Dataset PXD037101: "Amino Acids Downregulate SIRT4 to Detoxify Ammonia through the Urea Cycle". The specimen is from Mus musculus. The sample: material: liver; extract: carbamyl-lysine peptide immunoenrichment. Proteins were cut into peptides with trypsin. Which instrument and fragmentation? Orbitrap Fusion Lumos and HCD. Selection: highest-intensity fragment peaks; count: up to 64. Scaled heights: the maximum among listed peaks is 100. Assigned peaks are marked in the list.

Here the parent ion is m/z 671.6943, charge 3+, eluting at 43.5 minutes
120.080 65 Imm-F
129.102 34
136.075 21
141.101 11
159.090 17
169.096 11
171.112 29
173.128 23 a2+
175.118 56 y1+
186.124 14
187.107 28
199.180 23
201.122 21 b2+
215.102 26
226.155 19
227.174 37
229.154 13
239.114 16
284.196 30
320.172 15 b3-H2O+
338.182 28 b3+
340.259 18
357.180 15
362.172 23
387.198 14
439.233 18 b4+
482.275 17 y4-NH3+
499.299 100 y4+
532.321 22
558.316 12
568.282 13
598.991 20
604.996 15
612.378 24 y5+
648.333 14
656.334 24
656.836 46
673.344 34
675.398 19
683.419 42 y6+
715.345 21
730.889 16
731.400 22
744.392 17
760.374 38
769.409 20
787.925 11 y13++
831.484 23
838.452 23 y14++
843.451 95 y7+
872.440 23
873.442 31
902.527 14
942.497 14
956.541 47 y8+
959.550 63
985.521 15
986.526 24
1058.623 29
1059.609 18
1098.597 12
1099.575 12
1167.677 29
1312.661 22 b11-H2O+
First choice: SLHTLFGDK[Carboxymethyl]LC[Carbamidomethyl]AIPNLR
Match probability: 0.70
Other contenders: something unlisted (0.30)